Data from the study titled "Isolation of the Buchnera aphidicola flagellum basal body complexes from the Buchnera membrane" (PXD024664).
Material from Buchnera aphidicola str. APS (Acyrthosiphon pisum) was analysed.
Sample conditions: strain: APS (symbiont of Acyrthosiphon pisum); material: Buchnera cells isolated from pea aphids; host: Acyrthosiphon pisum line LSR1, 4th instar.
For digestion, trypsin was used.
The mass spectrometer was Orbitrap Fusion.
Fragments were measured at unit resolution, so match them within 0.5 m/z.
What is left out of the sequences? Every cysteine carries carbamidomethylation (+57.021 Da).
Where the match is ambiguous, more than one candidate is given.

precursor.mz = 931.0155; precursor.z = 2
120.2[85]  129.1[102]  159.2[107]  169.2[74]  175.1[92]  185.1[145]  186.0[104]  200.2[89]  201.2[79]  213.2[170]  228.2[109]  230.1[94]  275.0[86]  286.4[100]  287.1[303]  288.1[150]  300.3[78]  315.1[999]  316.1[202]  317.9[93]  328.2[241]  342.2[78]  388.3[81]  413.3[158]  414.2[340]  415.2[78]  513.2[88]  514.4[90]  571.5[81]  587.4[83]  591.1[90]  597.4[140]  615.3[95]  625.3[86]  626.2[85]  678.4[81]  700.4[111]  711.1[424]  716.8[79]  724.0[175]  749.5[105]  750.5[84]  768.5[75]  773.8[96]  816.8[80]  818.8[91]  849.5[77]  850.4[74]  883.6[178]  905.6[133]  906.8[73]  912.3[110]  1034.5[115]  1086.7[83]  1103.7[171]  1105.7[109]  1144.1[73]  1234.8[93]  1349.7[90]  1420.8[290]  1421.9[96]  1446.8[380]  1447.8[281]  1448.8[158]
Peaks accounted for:
* 175.1 = y1 +R
* 597.4 = y5
* 883.6 = y8 +SQA
* 1103.7 = y10 +GY
* 1420.8 = y13 +PGY
* 711.1 = y13^2+
* 213.2 = b2 +IV
* 328.2 = b3 +D
* 185.1 = a2
* 300.3 = a3
* 413.3 = a4
* 1446.8 = a14
* 1421.9 = y13 13C
Peptide call: IVDLPGYGYSQAPLLVR
Confidence in the match: 0.90
Other contenders: none
Chemical formula: C87H137N21O24
Precursor mass error: +1.0 ppm
Matched intensity: 28%
Backbone bonds with an ion: 7 of 16
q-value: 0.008
Source protein: Probable GTP-binding protein EngB (engB, P57507)
Protein positions: 76-92
Precursor neutral mass: 1860.016 Da
Residues whose order the peaks leave open: I1-V2, P5-Y7, G8-Y9, S10-A12, P13-V16